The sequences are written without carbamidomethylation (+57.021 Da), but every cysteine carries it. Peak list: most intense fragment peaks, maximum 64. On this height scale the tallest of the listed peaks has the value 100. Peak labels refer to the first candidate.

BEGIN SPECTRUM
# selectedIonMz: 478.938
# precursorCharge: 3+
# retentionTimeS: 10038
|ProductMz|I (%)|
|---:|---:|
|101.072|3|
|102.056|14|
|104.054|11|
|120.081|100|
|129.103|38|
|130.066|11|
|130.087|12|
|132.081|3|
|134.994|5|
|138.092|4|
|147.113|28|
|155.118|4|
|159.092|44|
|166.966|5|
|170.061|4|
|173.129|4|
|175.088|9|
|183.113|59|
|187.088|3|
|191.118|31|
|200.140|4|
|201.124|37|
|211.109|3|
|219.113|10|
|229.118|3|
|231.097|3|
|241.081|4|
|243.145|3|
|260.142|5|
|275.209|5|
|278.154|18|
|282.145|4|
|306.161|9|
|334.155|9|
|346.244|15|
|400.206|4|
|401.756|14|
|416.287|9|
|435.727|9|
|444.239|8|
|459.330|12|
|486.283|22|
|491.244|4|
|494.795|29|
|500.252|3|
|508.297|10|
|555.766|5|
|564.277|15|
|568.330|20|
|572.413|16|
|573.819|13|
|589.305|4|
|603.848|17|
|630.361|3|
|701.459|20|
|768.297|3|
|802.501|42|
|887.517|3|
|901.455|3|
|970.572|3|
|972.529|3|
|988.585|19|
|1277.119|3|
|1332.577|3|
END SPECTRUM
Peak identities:
m/z 147.11: y1
m/z 275.21: y2
m/z 346.24: y3
m/z 459.33: y4
m/z 572.41: y5
m/z 701.46: y6
m/z 802.50: y7
m/z 401.76: y7^2
m/z 988.59: y8
m/z 494.80: y8^2
m/z 568.33: y9^2
m/z 603.85: y10^2
m/z 229.12: b2
m/z 129.10: y1-H2O
m/z 130.09: y1-NH3
m/z 970.57: y8-H2O
m/z 486.28: y8-NH3^2
m/z 211.11: b2-H2O
m/z 282.15: b3-H2O
m/z 102.06: a1
m/z 201.12: a2
m/z 191.12: AF-CO internal
m/z 200.14: AK internal
m/z 219.11: AF internal
m/z 231.10: TE internal
m/z 306.16: FW-CO internal
m/z 334.16: FW internal
m/z 120.08: immonium F
m/z 159.09: immonium W
Candidate: EVAFWTELLAKK
Conf.: 99%
Modifications: none | Chemical formula: C69H107N15O18 | Matched intensity: 69% | Bond coverage: 10 of 11 | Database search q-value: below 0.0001 | Organism: Mus musculus | Residues the ladder does not order: E1-V2

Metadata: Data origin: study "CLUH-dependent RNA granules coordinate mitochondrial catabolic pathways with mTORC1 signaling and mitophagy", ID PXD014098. Species: Mus musculus. Conditions of this sample: material: primary hepatocytes; genotype: liver-specific Cluh knockout. Enzymatic digestion was performed using trypsin. Run on Q Exactive, fragmented with HCD.